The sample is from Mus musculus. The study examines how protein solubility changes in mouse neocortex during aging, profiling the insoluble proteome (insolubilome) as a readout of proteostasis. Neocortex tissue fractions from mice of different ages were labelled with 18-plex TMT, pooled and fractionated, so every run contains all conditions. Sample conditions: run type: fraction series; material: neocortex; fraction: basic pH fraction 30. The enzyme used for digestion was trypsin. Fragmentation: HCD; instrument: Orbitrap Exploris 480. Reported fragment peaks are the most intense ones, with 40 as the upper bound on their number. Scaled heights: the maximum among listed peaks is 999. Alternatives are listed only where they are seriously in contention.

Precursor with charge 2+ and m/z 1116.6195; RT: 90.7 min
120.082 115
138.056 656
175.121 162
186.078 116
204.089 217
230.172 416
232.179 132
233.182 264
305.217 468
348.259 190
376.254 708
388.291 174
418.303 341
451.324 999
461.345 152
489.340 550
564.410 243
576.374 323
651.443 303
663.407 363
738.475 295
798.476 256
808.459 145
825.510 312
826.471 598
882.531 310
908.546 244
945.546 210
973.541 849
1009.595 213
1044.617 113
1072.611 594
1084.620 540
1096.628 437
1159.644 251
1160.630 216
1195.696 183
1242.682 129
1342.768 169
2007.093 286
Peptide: (tmtpro)-AISSYFVSTM(ox)SSSIK(tmtpro)
ID confidence: 0.99
Formula: C87[13C]14H164N18[15N]4O31S | Theoretical neutral mass: 2231.2005 Da | Error: +10.7 ppm | Explained intensity: 77% | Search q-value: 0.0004 | From protein: Core histone macro-H2A.1 (Macroh2a1, Q9QZQ8) | Location: 330-344 | Taxon: Mus musculus | Residues the ladder does not order: T9-M10
Marked peaks: y1+ = 451.324, b6+ = 973.541, b1+ = 376.254, b5+ = 826.471, b7+ = 1072.611, b2+ = 489.340, precursor-CH4SO++ = 1084.620, intact tag = 305.217, y8-CH4SO+ = 1096.628, b4+ = 663.407, b3+ = 576.374, y5+ = 825.510, y3+ = 651.443, y4+ = 738.475, a5+ = 798.476, b8+ = 1159.644, y6-CH4SO+ = 908.546, y2+ = 564.410, y8+ = 1160.630, y7-CH4SO+ = 1009.595, a6+ = 945.546, a1+ = 348.259, y9-CH4SO+ = 1195.696, y10-CH4SO+ = 1342.768, a2+ = 461.345, b5-H2O+ = 808.459, b9-H2O+ = 1242.682, imm(F) = 120.082, a7+ = 1044.617